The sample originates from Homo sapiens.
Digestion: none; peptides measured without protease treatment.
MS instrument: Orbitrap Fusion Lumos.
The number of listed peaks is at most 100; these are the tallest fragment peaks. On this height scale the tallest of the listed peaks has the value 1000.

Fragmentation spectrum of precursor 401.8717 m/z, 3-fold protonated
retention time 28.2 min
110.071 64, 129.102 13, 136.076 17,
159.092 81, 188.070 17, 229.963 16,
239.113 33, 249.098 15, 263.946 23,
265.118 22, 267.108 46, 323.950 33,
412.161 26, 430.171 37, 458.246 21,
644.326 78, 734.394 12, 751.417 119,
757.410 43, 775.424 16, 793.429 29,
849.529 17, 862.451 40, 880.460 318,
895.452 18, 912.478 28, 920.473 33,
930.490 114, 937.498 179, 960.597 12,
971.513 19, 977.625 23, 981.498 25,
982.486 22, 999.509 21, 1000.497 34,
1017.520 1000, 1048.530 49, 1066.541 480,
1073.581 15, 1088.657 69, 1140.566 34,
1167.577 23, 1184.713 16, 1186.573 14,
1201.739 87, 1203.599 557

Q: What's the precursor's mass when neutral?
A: Multiplying (m/z − 1.00728) by 3 gives a neutral mass of 1202.593 Da.

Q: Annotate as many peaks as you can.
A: y7 = 937.50 | y8 +E = 1066.54 | b2 +HE = 267.11 | b3 +Y = 430.17 | b7 = 912.48 | b8 +S = 999.51 | y5-NH3 = 644.33 | y6-NH3 = 757.41 | y7-NH3 = 920.47 | y8-H2O = 1048.53 | b2-H2O = 249.10 | b3-H2O = 412.16 | b7-NH3 = 895.45 | b8-H2O = 981.50 | b8-NH3 = 982.49 | a2 = 239.11 | a8 = 971.51 | p = 1203.60 | imm. H = 110.07 | imm. Y = 136.08 | imm. W = 159.09

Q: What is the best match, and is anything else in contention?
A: HEYLGRRSW - 99%

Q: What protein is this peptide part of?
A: Calcineurin-binding protein cabin-1 (CABIN1, Q9Y6J0), residues 896 to 904.

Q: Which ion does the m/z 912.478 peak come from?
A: m/z 912.478 corresponds to b7, i.e. the first 7 residues (HEYLGRR), charge 1+.

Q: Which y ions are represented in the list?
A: y7 and y8.